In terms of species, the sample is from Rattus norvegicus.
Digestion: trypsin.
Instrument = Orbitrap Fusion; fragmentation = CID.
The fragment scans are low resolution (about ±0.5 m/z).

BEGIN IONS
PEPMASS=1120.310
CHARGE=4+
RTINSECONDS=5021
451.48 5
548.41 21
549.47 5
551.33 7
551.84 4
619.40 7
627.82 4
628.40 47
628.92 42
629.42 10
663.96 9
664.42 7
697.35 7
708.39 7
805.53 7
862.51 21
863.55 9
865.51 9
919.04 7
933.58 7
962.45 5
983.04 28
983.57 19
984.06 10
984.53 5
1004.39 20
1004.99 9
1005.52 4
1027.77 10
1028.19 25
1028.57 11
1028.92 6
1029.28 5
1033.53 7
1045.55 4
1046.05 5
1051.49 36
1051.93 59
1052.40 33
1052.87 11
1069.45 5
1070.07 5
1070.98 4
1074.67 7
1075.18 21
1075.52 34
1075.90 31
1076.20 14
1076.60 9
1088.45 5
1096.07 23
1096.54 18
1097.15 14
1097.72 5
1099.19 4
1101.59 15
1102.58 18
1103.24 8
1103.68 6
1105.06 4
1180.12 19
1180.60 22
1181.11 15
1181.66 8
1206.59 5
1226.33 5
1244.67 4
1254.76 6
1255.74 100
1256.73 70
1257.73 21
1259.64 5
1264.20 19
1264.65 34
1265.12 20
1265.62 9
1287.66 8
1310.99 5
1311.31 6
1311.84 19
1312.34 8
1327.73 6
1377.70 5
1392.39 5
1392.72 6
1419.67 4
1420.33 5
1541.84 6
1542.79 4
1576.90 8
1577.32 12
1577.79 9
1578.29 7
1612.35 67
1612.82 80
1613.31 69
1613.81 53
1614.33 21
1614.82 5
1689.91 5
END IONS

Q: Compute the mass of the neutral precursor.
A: Result 4477.211 Da; calc: (m/z − 1.00728) × 4.

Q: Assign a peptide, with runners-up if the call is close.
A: [+304.2054]-AEPEK[+304.2054]SEGAAEEQPEPAPAPEQEAAAPGPAAGGEAPK[+304.2054]
How sure: near certain, 99%

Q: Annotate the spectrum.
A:
451.48	y(1)
548.41	y(2)
549.47	y(2) iso1
551.33	y(9)^2
619.40	y(3)
628.40	y(11)^2
663.96	y(12)^2
805.53	y(5)
862.51	y(6)
863.55	y(6) iso1
933.58	y(7)
983.04	b(13)^2
1004.39	y(8)
1096.07	y(21)^2 or b(15)^2
1101.59	y(9)
1180.12	b(17)^2
1255.74	y(11)
1256.73	y(11) iso1
1264.20	b(19)^2
1576.90	b(25)^2
1612.35	b(26)^2